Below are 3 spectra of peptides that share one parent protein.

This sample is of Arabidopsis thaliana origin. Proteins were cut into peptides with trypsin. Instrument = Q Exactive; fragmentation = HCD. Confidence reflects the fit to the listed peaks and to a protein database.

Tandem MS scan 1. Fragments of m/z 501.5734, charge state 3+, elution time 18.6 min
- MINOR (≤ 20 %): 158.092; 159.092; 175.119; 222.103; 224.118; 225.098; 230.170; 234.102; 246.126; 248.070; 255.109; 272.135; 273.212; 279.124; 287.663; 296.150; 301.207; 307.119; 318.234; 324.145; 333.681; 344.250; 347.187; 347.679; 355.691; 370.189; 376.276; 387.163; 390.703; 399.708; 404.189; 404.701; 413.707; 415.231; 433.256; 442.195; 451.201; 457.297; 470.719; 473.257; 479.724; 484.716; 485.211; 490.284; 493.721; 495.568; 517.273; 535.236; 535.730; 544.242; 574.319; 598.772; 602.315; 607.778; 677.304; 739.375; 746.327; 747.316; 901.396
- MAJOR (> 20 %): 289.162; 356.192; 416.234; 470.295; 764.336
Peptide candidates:
* [TMT6plex]-ADWHSC[Carbamidomethyl]LDNR [very high]
Ions assigned: 158.092 y1-NH3, 159.092 imm W, 175.119 y1, 225.098 int. HS, 230.170 cleaved tag, 248.070 int. SC[Carbamidomethyl], 272.135 y2-NH3, 273.212 a1, 289.162 y2, 296.150 int. WH-CO, 301.207 b1, 324.145 int. WH, 370.189 b4 2+, 387.163 y3-NH3, 404.189 y3, 404.701 b5-H2O 2+, 413.707 b5 2+, 416.234 b2, 442.195 y7-H2O 2+, 451.201 y7 2+, 484.716 b6-H2O 2+, 493.721 b6 2+, 495.568 p-H2O 3+, 517.273 y4, 535.236 y8-H2O 2+, 535.730 y8-NH3 2+, 544.242 y8 2+, 574.319 a3, 598.772 b8-H2O 2+, 602.315 b3, 607.778 b8 2+, 677.304 y5, 739.375 b4, 746.327 y6-H2O, 747.316 y6-NH3, 764.336 y6, 901.396 y7

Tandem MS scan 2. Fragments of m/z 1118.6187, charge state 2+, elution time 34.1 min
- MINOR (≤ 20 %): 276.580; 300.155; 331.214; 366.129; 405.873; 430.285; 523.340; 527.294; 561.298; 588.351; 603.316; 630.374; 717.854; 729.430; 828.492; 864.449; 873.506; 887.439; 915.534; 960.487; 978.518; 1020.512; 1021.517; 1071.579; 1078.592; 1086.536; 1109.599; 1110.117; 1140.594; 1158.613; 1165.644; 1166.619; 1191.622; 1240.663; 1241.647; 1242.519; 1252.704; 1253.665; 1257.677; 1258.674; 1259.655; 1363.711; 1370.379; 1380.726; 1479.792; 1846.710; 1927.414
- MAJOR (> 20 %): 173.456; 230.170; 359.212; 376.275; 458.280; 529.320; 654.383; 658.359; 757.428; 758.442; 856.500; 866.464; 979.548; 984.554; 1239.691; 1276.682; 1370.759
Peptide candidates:
* [TMT6plex]-EVAEVVQSSVLPDMFK[TMT6plex] [very high]
Ions assigned: 230.170 cleaved tag, 300.155 int. VAE, 331.214 a1, 359.212 b1, 376.275 y1, 430.285 a2, 458.280 b2, 523.340 y2, 529.320 b3, 654.383 y3, 658.359 b4, 729.430 a5, 757.428 b5, 856.500 b6, 866.464 y5, 979.548 y6, 984.554 b7, 1071.579 b8, 1109.599 p-H2O 2+, 1110.117 p-NH3 2+, 1140.594 b9-H2O, 1158.613 b9, 1165.644 y8, 1239.691 b10-H2O, 1240.663 b10-NH3, 1257.677 b10, 1258.674 b10 M+1, 1363.711 y10-NH3, 1370.759 b11, 1380.726 y10, 1479.792 y11

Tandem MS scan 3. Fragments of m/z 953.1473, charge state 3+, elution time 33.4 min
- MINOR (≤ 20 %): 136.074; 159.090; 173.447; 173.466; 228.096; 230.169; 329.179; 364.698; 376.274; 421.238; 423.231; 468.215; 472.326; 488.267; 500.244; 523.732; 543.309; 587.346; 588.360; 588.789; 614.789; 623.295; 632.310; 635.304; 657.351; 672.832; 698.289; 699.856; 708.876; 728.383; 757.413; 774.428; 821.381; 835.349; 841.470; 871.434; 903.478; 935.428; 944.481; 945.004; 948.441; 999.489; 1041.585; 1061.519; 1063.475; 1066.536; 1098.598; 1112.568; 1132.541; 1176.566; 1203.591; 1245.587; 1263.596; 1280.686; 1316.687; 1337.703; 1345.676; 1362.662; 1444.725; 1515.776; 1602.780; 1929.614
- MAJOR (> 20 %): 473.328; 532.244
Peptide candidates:
* [TMT6plex]-GNSM[Oxidation]WNQLSVASGTLYEWDPK[TMT6plex] [very high]
Ions assigned: 136.074 imm Y, 159.090 imm W, 230.169 cleaved tag, 329.179 int. QLS, 376.274 y1, 473.328 y2, 488.267 b3, 588.360 y3, 635.304 b4, 757.413 y4-NH3, 774.428 y4, 821.381 b5, 903.478 y5, 935.428 b6, 999.489 b7-CH4SO, 1063.475 b7, 1066.536 y6, 1112.568 b8-CH4SO, 1176.566 b8, 1245.587 b9-H2O, 1263.596 b9, 1280.686 y8, 1337.703 y9, 1362.662 b10

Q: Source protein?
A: Aconitate hydratase 1 (ACO1, Q42560).

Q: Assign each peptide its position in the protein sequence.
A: ADWHSCLDNR (391-400), EVAEVVQSSVLPDMFK (599-614), GNSMWNQLSVASGTLYEWDPK (623-643).

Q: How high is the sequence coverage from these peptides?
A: The peptides cover 47 of the 898 residues, i.e. 5%.